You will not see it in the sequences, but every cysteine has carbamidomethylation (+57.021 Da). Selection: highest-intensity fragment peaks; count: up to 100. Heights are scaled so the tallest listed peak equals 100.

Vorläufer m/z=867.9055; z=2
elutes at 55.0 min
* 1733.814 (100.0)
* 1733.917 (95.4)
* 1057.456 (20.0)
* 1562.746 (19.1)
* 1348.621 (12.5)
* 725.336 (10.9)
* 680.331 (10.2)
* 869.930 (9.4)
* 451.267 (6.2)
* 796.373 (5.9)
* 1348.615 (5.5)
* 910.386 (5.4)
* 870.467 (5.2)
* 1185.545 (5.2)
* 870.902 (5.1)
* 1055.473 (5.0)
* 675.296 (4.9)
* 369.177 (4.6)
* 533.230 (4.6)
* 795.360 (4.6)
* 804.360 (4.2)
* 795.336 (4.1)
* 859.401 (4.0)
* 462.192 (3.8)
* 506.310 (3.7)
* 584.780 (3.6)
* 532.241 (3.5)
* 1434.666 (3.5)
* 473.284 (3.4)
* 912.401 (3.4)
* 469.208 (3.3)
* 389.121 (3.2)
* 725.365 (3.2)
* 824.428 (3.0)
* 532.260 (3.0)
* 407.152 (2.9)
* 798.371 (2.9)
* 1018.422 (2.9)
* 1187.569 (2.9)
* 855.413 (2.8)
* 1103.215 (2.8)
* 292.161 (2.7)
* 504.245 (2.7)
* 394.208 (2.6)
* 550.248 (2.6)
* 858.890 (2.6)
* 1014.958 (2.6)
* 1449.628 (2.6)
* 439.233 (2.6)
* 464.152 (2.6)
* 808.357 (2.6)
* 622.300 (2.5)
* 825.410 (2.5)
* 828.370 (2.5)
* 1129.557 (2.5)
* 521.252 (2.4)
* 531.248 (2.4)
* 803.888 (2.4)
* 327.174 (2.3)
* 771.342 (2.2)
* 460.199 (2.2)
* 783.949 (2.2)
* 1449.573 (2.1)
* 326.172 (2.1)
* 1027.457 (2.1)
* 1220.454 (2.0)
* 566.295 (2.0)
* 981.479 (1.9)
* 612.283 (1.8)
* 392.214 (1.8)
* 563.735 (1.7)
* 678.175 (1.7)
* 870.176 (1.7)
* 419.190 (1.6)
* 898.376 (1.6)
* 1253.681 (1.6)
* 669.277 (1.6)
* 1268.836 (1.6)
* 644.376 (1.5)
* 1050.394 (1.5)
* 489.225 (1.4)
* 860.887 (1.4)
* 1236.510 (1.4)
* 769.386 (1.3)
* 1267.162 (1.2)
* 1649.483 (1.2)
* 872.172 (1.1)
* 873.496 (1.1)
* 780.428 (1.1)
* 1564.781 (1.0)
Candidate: GN[Deamidated]ITYKFDDNDYLR, probability 0.98
Theoretical neutral mass: 1733.7897 Da | Cleavages seen: 10 of 13 | Order not shown by the fragments: G1-N2, Y12-R14
Marked peaks: b4-H2O 369.177, YKF internal 439.233, y3 451.267, b5-H2O 532.241, b5-NH3 533.230, b5 550.248, y4 566.295, y5 680.331, y11^2+ 725.336, y6 795.360, b7 825.410, prec-H2O^2+ 858.890, prec-NH3^2+ 859.401, y7 910.386, b9 1055.473, y8 1057.456, y9 1185.545, y10 1348.615, y12 1562.746

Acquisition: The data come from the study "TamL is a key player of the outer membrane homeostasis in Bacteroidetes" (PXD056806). The sample was sourced from Flavobacterium johnsoniae. Conditions of this sample: medium: CYE medium. The proteins were cleaved with trypsin. The mass spectrometer used for acquisition was timsTOF Pro.